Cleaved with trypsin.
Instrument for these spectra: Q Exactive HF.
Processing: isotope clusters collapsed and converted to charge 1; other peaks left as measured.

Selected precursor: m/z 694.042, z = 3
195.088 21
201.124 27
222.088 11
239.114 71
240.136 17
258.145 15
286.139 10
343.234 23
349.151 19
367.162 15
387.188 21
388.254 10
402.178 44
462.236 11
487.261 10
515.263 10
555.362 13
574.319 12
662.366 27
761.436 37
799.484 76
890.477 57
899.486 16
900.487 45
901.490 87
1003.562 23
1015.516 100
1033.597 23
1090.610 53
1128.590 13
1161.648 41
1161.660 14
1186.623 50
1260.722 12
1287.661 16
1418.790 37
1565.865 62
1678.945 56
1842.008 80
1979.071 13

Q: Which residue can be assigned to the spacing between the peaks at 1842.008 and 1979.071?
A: It works out to 137.063, which fits histidine (H) (residue mass 137.059).

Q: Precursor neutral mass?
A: 2079.104 Da, calculated as (m/z − 1.00728) × 3.

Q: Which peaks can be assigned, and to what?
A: [(555.362, "y5"), (799.484, "y7"), (1033.597, "y9"), (1090.610, "y10"), (1161.648, "y11"), (1260.722, "y12"), (1418.790, "y14"), (1565.865, "y15"), (1678.945, "y16"), (1842.008, "y17"), (1979.071, "y18"), (239.114, "b2"), (402.178, "b3"), (515.263, "b4"), (201.124, "internal TV"), (240.136, "internal GTV-H2O"), (258.145, "internal GTV")]

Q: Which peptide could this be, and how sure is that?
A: THYLFGTVAGPHPFPALVR
Match probability: 99%

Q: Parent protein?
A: Tryptophan synthase beta chain (trpB, A0ABY3ZAP8), residues 197 to 215.